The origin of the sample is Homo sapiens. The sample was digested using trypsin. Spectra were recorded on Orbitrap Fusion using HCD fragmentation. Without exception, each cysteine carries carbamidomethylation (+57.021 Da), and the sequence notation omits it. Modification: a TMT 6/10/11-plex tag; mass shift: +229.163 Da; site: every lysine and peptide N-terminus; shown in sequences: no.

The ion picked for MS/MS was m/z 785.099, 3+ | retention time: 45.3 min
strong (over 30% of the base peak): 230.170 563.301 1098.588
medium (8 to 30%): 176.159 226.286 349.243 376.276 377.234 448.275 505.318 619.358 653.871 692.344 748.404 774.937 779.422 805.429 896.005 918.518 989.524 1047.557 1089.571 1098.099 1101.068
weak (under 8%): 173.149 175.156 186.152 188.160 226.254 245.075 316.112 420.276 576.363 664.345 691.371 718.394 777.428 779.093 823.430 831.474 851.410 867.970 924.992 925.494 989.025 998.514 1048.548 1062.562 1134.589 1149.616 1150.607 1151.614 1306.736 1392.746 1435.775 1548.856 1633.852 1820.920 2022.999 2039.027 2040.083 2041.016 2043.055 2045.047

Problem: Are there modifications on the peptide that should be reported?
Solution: No, none.

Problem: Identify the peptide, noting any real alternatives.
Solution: FADEILESNKENEK
Confidence: secure, 99%

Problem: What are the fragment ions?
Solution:
230.17	intact tag
245.08	int DE
316.11	int ADE
349.24	a1
376.28	y1
377.23	b1
420.28	a2
448.28	b2
505.32	y2
563.30	b3
619.36	y3
653.87	y7++
692.34	b4
718.39	y8++
748.40	y4
774.94	y9++
779.09	parent-H2O+++
779.42	parent-NH3+++
805.43	b5
831.47	y10++
867.97	b11++
896.01	y11++
918.52	b6
924.99	b12++
925.49	b12++ M+1
989.03	y13++
989.52	b13++
1047.56	b7
1134.59	b8
1306.74	y7
1435.78	y8
1548.86	y9

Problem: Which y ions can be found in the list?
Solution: y1, y2, y3, y4, y7, y8, y9, y10, y11 and y13.

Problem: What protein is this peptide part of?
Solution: E3 ubiquitin-protein ligase listerin (LTN1, O94822), residues 541 to 554.

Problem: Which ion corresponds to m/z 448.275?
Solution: At m/z 448.275 the ion is b2, which denotes the first 2 residues (FA), charge 1+.